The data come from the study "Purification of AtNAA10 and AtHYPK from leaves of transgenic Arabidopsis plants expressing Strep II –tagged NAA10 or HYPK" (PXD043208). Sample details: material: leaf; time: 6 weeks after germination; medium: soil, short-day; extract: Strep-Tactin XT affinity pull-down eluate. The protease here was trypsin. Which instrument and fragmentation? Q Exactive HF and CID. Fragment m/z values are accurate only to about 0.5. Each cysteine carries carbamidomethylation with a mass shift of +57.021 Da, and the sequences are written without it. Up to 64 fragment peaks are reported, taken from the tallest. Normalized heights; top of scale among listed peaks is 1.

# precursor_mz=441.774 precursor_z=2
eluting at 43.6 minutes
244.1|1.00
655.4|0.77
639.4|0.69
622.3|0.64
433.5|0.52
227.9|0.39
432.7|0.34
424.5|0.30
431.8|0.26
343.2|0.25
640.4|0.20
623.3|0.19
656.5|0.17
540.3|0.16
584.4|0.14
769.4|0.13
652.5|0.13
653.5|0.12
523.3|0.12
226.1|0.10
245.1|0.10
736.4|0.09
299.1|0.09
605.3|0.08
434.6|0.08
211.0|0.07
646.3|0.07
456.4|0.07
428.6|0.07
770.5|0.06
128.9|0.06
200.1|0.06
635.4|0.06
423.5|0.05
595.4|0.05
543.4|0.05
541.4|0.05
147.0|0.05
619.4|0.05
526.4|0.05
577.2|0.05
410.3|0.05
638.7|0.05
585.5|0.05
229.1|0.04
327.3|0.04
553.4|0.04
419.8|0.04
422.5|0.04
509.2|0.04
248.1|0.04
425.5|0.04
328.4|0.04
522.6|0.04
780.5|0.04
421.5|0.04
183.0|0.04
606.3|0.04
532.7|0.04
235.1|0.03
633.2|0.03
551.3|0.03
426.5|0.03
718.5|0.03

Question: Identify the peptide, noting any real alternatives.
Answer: LNAQLVPK
Probability correct: 90%
Runners-up: QVPVKSPK 5%

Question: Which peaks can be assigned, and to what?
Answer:
y1: 147.0
y2: 244.1
y3: 343.2
y4: 456.4
y5: 584.4
y6: 655.4
y7: 769.4
b3: 299.1
b5: 540.3
b6: 639.4
b7: 736.4
y2-H2O: 226.1
b2-NH3: 211.0
b4-NH3: 410.3
b5-NH3: 523.3
b6-NH3: 622.3
b7-H2O: 718.5
a2: 200.1
precursor-H2O 2+: 432.7
b5 M+1: 541.4
y5 M+1: 585.5
b6-NH3 M+1: 623.3
b6 M+1: 640.4
y6 M+1: 656.5
y7 M+1: 770.5